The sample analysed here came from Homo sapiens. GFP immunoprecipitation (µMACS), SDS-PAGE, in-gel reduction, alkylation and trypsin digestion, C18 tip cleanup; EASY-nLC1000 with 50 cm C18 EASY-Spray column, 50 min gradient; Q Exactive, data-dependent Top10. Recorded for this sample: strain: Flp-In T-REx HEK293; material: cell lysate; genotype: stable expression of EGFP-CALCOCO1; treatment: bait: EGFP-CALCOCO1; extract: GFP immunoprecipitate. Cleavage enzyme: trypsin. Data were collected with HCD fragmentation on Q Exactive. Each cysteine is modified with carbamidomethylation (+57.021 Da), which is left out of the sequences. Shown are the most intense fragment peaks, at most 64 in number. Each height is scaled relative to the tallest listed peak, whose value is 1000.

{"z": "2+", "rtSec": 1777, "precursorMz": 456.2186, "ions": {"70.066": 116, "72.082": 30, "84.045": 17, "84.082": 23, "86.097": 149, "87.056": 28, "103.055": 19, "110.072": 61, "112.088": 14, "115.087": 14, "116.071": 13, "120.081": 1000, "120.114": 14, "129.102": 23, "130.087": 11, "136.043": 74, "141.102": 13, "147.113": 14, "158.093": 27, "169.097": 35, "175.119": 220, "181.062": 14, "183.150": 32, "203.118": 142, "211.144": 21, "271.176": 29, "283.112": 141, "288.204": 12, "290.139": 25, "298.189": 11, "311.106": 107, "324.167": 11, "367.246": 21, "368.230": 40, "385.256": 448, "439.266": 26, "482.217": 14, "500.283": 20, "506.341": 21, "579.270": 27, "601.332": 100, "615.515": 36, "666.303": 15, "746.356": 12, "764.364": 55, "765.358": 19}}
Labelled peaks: 175.12 [y1 +R] | 288.20 [y2 +I] | 385.26 [y3 +P] | 500.28 [y4 +D] | 601.33 [y5 +T] | 764.36 [y6 +M[+31.9898]] | 311.11 [b2 +FM[+31.9898]] | 158.09 [y1-NH3] | 271.18 [y2-NH3] | 367.25 [y3-H2O] | 368.23 [y3-NH3] | 746.36 [y6-H2O] | 283.11 [a2] | 183.15 [internal PI-CO] | 211.14 [internal PI] | 70.07 [immonium P] | 86.10 [immonium L/I] | 112.09 [immonium R-NH3] | 120.08 [immonium F]
Possible peptides: {"FM[+31.9898]TDPIR": "90%"}
Chemical formula: C39H62N10O13S | Theoretical neutral mass: 910.4219 Da | Mass error: +0.9 ppm | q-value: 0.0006 | Protein match: Eukaryotic initiation factor 4A-III (EIF4A3, P38919) | Position in protein: 232-238 | Organism: Homo sapiens | Observed mass: 910.423 Da | Residues whose order the peaks leave open: none